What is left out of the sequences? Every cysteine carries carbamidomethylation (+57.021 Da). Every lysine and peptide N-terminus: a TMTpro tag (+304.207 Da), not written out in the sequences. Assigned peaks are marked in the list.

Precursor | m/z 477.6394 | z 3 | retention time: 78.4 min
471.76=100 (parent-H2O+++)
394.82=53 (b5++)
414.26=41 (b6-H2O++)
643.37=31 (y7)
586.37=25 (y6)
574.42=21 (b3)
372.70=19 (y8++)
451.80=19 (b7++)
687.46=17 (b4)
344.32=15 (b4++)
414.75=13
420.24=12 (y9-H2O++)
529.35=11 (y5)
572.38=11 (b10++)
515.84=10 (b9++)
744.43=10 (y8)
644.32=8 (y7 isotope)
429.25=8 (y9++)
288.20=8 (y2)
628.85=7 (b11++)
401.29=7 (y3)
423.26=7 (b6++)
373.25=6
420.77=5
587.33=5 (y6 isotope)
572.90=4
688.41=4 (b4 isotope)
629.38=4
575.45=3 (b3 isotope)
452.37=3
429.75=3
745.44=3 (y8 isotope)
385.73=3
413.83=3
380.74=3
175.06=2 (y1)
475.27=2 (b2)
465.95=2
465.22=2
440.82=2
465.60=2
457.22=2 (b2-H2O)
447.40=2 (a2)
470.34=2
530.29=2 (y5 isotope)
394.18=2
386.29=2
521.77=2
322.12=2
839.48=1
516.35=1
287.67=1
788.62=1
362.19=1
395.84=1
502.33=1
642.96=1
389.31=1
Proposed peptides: {"GIVLTGGGALLR": 0.99}
Modified residues: only the fixed ones | Formula: C58[13C]7H116N16[15N]2O17 | Precursor mass error: +1.6 ppm | Backbone bonds with an ion: 9 of 11 | Stretches of unproven order: G1-I2, G8-A9

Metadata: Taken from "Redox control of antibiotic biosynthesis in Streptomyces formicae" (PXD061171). The sample was obtained from Streptomyces formicae. Sample details: material: whole-cell biomass; medium: SFM agar; time: 5 days growth. The proteins underwent trypsin digestion. The spectra come from Orbitrap Eclipse, and fragmentation was by CID. The fragment scans are low resolution (about ±0.5 m/z).